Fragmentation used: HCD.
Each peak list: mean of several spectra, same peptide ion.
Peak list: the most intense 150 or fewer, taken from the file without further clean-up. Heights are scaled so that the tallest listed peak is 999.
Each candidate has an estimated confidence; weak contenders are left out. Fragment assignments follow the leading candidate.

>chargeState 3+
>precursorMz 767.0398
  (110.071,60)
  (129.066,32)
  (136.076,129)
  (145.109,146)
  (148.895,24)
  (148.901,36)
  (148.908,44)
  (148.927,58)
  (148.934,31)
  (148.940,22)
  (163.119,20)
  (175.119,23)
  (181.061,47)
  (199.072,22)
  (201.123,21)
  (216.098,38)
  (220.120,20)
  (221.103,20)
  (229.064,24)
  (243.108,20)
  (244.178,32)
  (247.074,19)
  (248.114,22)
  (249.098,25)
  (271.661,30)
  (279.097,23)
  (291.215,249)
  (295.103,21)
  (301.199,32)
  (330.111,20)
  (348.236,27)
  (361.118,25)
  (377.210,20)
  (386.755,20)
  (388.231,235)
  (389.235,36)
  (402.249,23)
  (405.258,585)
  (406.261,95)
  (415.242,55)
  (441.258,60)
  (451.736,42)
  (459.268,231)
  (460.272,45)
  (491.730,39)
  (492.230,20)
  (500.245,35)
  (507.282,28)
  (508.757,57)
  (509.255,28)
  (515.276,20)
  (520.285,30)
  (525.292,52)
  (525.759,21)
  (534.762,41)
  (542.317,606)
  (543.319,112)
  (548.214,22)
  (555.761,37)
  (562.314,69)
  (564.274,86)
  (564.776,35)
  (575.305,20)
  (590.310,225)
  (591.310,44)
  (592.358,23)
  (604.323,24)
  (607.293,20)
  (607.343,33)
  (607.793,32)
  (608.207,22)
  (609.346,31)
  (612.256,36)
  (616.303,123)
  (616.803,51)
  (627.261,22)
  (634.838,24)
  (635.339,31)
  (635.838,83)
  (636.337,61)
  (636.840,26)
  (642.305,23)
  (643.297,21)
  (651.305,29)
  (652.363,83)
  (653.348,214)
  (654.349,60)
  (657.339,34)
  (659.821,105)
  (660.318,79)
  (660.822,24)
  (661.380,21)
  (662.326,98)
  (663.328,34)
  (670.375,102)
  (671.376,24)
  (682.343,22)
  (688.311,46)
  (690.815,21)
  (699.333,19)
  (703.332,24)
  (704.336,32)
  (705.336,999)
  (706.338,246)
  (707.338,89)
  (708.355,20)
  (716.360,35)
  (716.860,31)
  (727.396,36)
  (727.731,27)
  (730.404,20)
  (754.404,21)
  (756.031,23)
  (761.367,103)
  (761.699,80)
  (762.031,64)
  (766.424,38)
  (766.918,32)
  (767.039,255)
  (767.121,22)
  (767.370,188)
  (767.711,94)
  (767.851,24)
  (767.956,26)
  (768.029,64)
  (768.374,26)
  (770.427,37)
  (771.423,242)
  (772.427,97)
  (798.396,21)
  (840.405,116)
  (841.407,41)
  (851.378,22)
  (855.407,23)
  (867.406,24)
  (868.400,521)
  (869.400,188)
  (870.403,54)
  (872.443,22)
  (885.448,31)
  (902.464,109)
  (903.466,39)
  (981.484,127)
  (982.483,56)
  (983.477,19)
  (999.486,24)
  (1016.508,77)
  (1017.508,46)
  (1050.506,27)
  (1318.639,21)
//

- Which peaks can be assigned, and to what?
  291.215 y(1)
405.258 y(2)
542.317 y(3)
271.661 y(3)++
670.375 y(4)
771.423 y(5)
902.464 y(6)
451.736 y(6)++
1016.508 y(7)
508.757 y(7)++
616.303 y(9)++
1318.639 y(10)
659.821 y(10)++
716.360 y(11)++
855.407 y(13)++
244.178 b(1)
459.268 b(3)
590.310 b(4)
705.336 b(5)
868.400 b(6)
981.484 b(7)
388.231 y(2)-NH3
525.292 y(3)-NH3
652.363 y(4)-H2O
653.348 y(4)-NH3
377.210 y(5)-H2O++
999.486 y(7)-NH3
500.245 y(7)-NH3++
564.274 y(8)-NH3++
607.293 y(9)-H2O++
607.793 y(9)-NH3++
651.305 y(10)-NH3++
441.258 b(3)-H2O
688.311 b(5)-NH3
851.378 b(6)-NH3
1050.506 b(8)-H2O
562.314 a(4)
840.405 a(6)
761.367 precursor-NH3+++
767.039 precursor+++
201.123 internal-IS
216.098 internal-TN
243.108 internal-QN
247.074 internal-MD
279.097 internal-DY
361.118 internal-NMD
110.071 imm(H)
136.076 imm(Y)
145.109 tag ion
389.235 y(2)-NH3 isotope
406.261 y(2) isotope
460.272 b(3) isotope
509.255 y(7)++ isotope
543.319 y(3) isotope
564.776 y(8)-NH3++ isotope
591.310 b(4) isotope
616.803 y(9)++ isotope
654.349 y(4)-NH3 isotope
660.318 y(10)++ isotope
660.822 y(10)++ 2nd isotope
671.376 y(4) isotope
706.338 b(5) isotope
707.338 b(5) 2nd isotope
716.860 y(11)++ isotope
761.699 precursor-NH3+++ isotope
762.031 precursor-NH3+++ 2nd isotope
767.370 precursor+++ isotope
767.711 precursor+++ 2nd isotope
772.427 y(5) isotope
841.407 a(6) isotope
869.400 b(6) isotope
870.403 b(6) 2nd isotope
903.466 y(6) isotope
982.483 b(7) isotope
983.477 b(7) 2nd isotope
1017.508 y(7) isotope

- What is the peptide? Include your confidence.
  [iTRAQ4plex]-VTNMDYISSQNMTQHNK[iTRAQ4plex]
Chance of being right: 99%

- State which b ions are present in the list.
  b1, b3, b4, b5, b6 and b7.